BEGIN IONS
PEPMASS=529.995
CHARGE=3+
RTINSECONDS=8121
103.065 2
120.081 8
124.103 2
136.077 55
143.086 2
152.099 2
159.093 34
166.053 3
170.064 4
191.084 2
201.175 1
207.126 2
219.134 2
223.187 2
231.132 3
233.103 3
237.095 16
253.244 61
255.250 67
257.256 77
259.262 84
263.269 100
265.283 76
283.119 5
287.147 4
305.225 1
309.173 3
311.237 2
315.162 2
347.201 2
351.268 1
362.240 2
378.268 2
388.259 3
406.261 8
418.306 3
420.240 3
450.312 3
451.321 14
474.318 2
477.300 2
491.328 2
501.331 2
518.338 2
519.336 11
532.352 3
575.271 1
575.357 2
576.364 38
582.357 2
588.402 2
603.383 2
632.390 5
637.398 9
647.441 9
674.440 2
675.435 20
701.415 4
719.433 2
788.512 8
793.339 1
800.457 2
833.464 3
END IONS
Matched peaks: y1 +K(tmtpro) = 451.321; y2 +W = 637.398; y3 +Y = 800.457; b1 +(tmtpro)-T = 406.261; b2 +L = 519.336; b3 +G = 576.364; b4 +V = 675.435; b5 +L = 788.512; b2-18 = 501.331; a1 = 378.268; a4 = 647.441; Imm-Y = 136.077; Imm-W = 159.093
Candidate peptides:
  (tmtpro)-TLGVLYWK(tmtpro) [high]
Elemental formula: C65[13C]14H124N12[15N]4O17
Theoretical neutral mass: 1586.9681 Da
Intensity explained: 26%
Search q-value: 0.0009
Neutral mass: 1586.963 Da

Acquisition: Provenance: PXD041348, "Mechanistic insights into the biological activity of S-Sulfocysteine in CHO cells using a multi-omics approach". The biological material was derived from Cricetulus griseus. Digestion protease: trypsin. Instrument for these spectra: timsTOF Pro.